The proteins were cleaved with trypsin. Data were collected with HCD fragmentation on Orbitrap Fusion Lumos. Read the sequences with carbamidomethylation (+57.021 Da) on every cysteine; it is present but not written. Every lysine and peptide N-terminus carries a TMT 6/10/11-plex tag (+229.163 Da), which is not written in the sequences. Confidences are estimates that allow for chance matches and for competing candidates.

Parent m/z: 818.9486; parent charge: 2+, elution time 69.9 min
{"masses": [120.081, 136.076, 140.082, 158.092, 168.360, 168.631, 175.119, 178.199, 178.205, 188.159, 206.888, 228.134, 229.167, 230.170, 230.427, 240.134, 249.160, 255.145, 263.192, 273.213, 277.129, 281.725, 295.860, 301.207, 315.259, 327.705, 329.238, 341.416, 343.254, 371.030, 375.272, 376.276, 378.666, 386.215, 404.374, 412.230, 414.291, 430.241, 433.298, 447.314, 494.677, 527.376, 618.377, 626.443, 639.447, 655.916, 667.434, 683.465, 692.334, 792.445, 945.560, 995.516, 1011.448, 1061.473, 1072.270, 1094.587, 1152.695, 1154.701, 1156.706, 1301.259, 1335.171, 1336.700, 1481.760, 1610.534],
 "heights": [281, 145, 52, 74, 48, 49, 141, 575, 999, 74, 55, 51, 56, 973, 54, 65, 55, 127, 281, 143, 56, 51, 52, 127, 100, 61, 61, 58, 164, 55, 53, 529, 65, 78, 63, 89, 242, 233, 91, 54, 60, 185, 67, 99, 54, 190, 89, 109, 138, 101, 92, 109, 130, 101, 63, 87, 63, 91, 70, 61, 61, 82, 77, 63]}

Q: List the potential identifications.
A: ALIVGFDFDGTPR
Confidence: 99%

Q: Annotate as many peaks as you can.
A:
| m/z | ion |
|---|---|
| 175.119 | y1 +R |
| 430.241 | y4 +GTP |
| 692.334 | y6 +FD |
| 1011.448 | y9 +GFD |
| 1336.700 | y12 +LIV |
| 301.207 | b1 +A |
| 414.291 | b2 +L |
| 527.376 | b3 +I |
| 626.443 | b4 +V |
| 683.465 | b5 +G |
| 945.560 | b7 +FD |
| 158.092 | y1-NH3 |
| 255.145 | y2-NH3 |
| 412.230 | y4-H2O |
| 273.213 | a1 |
| 120.081 | imm(F) |
| 230.170 | tag ion |

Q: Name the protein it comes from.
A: Proteasome subunit alpha type-7 (Psma7, Q9Z2U0), residues 131 to 143.

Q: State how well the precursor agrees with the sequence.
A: Calculation gives m/z 818.9484, hence an error of +0.2 ppm.